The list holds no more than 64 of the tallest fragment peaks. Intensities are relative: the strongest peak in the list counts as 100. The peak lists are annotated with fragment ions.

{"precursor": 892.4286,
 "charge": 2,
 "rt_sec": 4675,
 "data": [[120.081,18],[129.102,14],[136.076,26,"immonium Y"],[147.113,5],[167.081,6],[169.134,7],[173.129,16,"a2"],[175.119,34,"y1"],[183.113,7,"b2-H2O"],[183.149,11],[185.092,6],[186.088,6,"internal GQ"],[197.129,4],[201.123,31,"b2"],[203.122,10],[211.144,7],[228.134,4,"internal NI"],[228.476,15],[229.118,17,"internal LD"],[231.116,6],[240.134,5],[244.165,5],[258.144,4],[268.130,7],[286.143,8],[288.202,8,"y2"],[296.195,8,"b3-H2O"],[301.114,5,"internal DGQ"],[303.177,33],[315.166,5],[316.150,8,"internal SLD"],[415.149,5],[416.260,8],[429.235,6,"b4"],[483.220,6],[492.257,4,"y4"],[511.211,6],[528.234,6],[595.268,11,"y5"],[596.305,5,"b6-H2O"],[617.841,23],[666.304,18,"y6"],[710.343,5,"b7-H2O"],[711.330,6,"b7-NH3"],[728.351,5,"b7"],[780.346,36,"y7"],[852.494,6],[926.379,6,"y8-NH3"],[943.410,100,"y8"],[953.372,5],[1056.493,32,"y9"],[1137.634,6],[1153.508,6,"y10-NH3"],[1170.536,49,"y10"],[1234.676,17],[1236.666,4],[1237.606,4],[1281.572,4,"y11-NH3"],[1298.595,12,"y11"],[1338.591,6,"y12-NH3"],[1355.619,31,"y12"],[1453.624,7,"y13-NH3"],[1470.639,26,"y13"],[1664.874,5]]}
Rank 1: LSLDGQNIYNACCTLR (confident)
PTMs: none
Molecular formula: C74H122N22O25S2
Calculated mass: 1782.8393 Da
Precursor error: +1.9 ppm
Explained intensity: 66%
Backbone bonds with an ion: 13 of 15
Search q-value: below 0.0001
Organism: Homo sapiens
Stretches of unproven order: L1-S2, C13-T14
Probably mixed in: GSLGILLGGDYRAEYVPSTPSPVPPSTPLLSAHSK (4+, m/z 891.73): y1 147.113, b3 258.144, b4 315.166, y8 852.494, y12 1234.676

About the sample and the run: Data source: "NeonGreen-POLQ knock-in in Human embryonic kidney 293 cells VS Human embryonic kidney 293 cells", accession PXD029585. Sampled organism(s): Homo sapiens. Digestion: trypsin. The measurements used Orbitrap Exploris 480 as the mass spectrometer and HCD for fragmentation.